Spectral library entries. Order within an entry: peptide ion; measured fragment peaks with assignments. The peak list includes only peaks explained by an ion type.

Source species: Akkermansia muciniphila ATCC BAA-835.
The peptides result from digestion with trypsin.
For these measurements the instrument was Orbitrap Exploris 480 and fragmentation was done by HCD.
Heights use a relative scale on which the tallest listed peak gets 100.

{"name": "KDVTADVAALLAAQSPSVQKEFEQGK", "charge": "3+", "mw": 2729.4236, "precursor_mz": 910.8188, "mass_to_charge": [101.071, 120.081, 129.102, 147.113, 186.123, 204.134, 226.119, 244.131, 436.229, 492.773, 549.314, 584.832, 630.308, 638.831, 682.348, 729.376, 737.346, 800.416, 865.442, 871.456, 905.133, 984.540, 993.508, 1001.526, 1097.625, 1108.598, 1168.649, 1239.690, 1258.627, 1276.650, 1363.688], "y": [14, 13, 100, 17, 9, 10, 10, 10, 11, 17, 21, 19, 10, 25, 15, 10, 9, 11, 12, 29, 44, 38, 10, 10, 14, 10, 11, 13, 22, 43, 23], "assignment": ["imm. Q", "imm. F", "y1-H2O", "y1", "y2-H2O", "y2", "b2-H2O", "b2", "b9^2", "b10^2", "b11^2", "b12^2", "b6", "y11^2", "y12^2", "b7", "y6", "b8", "y7", "b9", "precursor-NH3^3", "b10", "y8", "y19^2", "b11", "y21^2", "b12", "b13", "y11-H2O", "y11", "y12"]}
ID confidence: very high

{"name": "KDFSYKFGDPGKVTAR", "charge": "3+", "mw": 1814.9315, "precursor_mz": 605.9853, "mass_to_charge": [120.081, 175.119, 226.118, 244.130, 347.204, 364.724, 429.245, 446.272, 524.282, 544.754, 574.368, 584.774, 631.388, 641.289, 669.861, 713.382, 728.441, 769.392, 786.912, 844.427, 900.490, 916.457, 1047.557, 1088.506], "y": [7, 7, 6, 5, 10, 100, 7, 21, 5, 10, 7, 5, 20, 5, 7, 9, 52, 6, 14, 23, 10, 5, 11, 28], "assignment": ["imm. F", "y1", "b2-H2O", "b2", "y3", "y7^2", "y4-NH3", "y4", "y10^2", "b9^2", "y5", "b10-NH3^2", "y6", "b5", "y12^2", "y13^2", "y7", "b6", "y14^2", "y15^2", "y9", "b7", "y10", "b9"]}
ID confidence: very high

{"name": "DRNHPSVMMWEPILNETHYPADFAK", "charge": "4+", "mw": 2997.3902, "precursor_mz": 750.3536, "mass_to_charge": [102.055, 104.053, 110.071, 120.081, 129.102, 136.076, 147.113, 159.076, 159.092, 183.149, 187.071, 211.144, 218.150, 345.160, 354.165, 365.219, 394.694, 403.699, 469.219, 495.240, 523.237, 534.740, 627.778, 648.336, 692.300, 703.341, 806.395, 808.411, 811.396, 863.925, 872.926, 937.434, 948.464, 1031.501, 1049.501, 1068.475, 1292.594, 1615.812], "y": [13, 14, 20, 28, 44, 10, 17, 25, 31, 16, 20, 13, 10, 30, 39, 15, 41, 39, 77, 12, 57, 32, 13, 47, 53, 25, 19, 100, 27, 19, 14, 19, 13, 10, 13, 24, 15, 10], "assignment": ["imm. E", "imm. M", "imm. H", "imm. F", "y1-H2O", "imm. Y", "y1", "internal AD-CO", "imm. W", "internal PI-CO", "internal AD", "internal PI", "y2", "b6-H2O^2", "b6^2", "y3", "b7-H2O^2", "b7^2", "b8^2", "a4", "b4", "b9^2", "b10^2", "y6", "b11^2", "y12^2", "b7", "y14^2", "y7", "y15-H2O^2", "y15^2", "b8", "y8", "y17^2", "y9", "b9", "y11", "y14"]}
ID confidence: very high

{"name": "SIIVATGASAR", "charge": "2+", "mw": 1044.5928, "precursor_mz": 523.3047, "mass_to_charge": [173.128, 175.119, 185.165, 201.123, 213.159, 308.164, 314.207, 333.187, 357.697, 404.225, 413.278, 461.245, 562.294, 615.320, 616.310, 633.331, 714.390, 732.399, 827.469, 845.483], "y": [55, 8, 17, 49, 11, 3, 31, 3, 2, 3, 5, 24, 43, 6, 3, 100, 6, 84, 3, 47], "assignment": ["a2", "y1", "internal IV-CO", "b2", "internal IV", "y7-H2O^2", "b3", "y3", "y8-H2O^2", "y4", "b4", "y5", "y6", "y7-H2O", "y7-NH3", "y7", "y8-H2O", "y8", "y9-H2O", "y9"]}
ID confidence: very high

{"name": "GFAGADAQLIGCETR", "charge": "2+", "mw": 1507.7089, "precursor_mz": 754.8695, "mass_to_charge": [120.081, 175.119, 177.102, 200.103, 205.097, 244.093, 276.134, 276.168, 315.130, 333.156, 376.198, 386.169, 404.192, 501.206, 508.217, 565.239, 678.323, 791.407, 902.443, 919.468, 990.504, 1105.530, 1176.567, 1233.589, 1304.628], "y": [26, 23, 53, 8, 43, 7, 16, 21, 24, 11, 20, 8, 9, 9, 9, 100, 75, 61, 9, 54, 49, 62, 19, 39, 15], "assignment": ["imm. F", "y1", "a2", "internal AGA", "b2", "internal GAD", "b3", "y2", "internal DAQ", "b4", "a5", "internal ADAQ", "b5", "b6-H2O", "y4", "y5", "y6", "y7", "y8-NH3", "y8", "y9", "y10", "y11", "y12", "y13"]}
ID confidence: high

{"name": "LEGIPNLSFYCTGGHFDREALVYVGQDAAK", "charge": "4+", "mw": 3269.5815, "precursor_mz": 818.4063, "mass_to_charge": [110.072, 120.081, 129.102, 136.076, 147.113, 184.108, 187.071, 200.139, 212.103, 215.139, 218.150, 228.134, 243.134, 282.145, 289.187, 300.155, 325.187, 385.245, 404.213, 412.219, 413.239, 559.288, 589.293, 688.363, 841.430, 845.404, 851.427, 938.474, 950.497, 953.463, 966.980, 1004.475, 1017.510, 1069.017, 1150.550, 1224.085, 1259.078, 1267.603, 1324.148, 1381.174], "y": [4, 11, 13, 11, 7, 8, 4, 6, 55, 32, 4, 4, 56, 4, 10, 100, 25, 52, 4, 11, 12, 4, 19, 11, 5, 5, 20, 4, 8, 53, 9, 9, 11, 25, 37, 25, 4, 39, 18, 8], "assignment": ["imm. H", "imm. F", "y1-H2O", "imm. Y", "y1", "internal PN-CO", "internal EG", "y2-H2O", "internal PN", "a2", "y2", "internal NL", "b2", "b3-H2O", "y3", "b3", "internal IPN", "a4", "y4", "internal PNLS", "b4", "y11-NH3^2", "y6", "y7", "y15^2", "y23^3", "y8", "y17^2", "y9", "y26^3", "y18^2", "b18^2", "y19^2", "y20^2", "y21^2", "y22^2", "y23-NH3^2", "y23^2", "y24^2", "y25^2"]}
ID confidence: very high